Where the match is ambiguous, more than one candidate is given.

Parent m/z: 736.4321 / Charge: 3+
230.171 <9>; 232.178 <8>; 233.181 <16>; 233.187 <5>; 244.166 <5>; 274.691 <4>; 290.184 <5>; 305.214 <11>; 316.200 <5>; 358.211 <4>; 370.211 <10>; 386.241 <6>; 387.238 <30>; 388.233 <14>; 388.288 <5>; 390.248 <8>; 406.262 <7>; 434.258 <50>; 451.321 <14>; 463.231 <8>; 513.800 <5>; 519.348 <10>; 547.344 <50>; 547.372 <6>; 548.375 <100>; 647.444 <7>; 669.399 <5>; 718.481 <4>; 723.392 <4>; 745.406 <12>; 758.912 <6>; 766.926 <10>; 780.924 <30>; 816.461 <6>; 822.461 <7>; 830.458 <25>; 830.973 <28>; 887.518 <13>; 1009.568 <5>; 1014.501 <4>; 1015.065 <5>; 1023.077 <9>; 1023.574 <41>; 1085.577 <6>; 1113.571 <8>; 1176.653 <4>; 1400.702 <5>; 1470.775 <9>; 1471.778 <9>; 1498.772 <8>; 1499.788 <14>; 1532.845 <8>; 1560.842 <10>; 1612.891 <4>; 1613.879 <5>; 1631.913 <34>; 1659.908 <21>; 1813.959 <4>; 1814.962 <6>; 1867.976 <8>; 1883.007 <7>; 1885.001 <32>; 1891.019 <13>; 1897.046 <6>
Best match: (tmtpro)-EIPPERFNTTAVPK(tmtpro)
Confidence: 99%
Lower-ranked matches: nothing close
Chemical formula: C88[13C]14H165N21[15N]4O28
Calculated monoisotopic mass: 2206.2607 Da
Precursor mass error: +6.2 ppm
Intensity explained: 55%
Cleavages seen: 8 of 13
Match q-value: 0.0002
Source protein: Myozenin-2 (Myoz2, Q9JJW5)
Measured neutral mass: 2206.274 Da
Annotated peaks:
451.321: y1
548.375: y2
274.691: y2²⁺
647.444: y3
718.481: y4
669.399: y9²⁺
830.973: y12²⁺
887.518: y13²⁺
434.258: b1
547.344: b2
513.800: b6²⁺
745.406: b10²⁺
1560.842: b11
780.924: b11²⁺
1659.908: b12
830.458: b12²⁺
822.461: y12-NH3²⁺
1009.568: b6-NH3
406.262: a1
519.348: a2
1532.845: a11
1631.913: a12
305.214: whole tag

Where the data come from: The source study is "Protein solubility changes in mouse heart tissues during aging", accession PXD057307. Species: Mus musculus. Conditions of this sample: material: heart tissue; fraction: 40. The sample was digested using trypsin. Spectra from Q Exactive HF, fragmentation method HCD.